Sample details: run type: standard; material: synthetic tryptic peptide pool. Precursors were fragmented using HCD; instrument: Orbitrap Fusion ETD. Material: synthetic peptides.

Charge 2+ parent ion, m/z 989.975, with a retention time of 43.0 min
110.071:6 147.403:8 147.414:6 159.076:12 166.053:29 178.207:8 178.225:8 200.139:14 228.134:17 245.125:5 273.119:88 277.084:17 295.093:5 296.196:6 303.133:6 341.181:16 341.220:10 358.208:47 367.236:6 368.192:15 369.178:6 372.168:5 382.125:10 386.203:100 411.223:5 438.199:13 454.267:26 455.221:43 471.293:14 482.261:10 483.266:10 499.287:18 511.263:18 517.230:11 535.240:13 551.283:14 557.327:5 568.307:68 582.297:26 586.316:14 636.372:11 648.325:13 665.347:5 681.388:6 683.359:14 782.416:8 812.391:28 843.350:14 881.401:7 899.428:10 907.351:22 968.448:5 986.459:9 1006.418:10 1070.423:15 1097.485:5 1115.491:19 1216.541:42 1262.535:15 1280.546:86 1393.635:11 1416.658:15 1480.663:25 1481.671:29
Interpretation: SANLISIPIYHATESSEM(+15.99) - 99%
Monoisotopic mass: 1977.9354 Da | Intensity explained: 73% | Bonds covered: 11 of 17 | Measured neutral mass: 1977.935 Da | Order not fixed by the main ion series: S1-A2, P8-I9, H11-S15
Explained peaks:
110.07  immonium H
159.08  b2
166.05  y1
200.14  NL-CO internal
228.13  NL internal
245.13  a3
273.12  b3
277.08  y2-H2O
295.09  y2
341.22  NLI internal
358.21  a4
368.19  b4-H2O
369.18  b4-NH3
372.17  YHA internal
382.13  y3
386.20  b4
471.29  a5
482.26  b5-NH3
499.29  b5
511.26  PIYH internal
568.31  b6-H2O
582.30  PIYHA internal
586.32  b6
681.39  b7-H2O
683.36  PIYHAT internal
843.35  y8-CH4SO
907.35  y8
1006.42  y9-CH4SO
1070.42  y9
1216.54  y11-CH4SO
1262.54  y11-H2O
1280.55  y11
1393.64  y12
1416.66  y13-CH4SO
1480.66  y13
1481.67  y13 iso1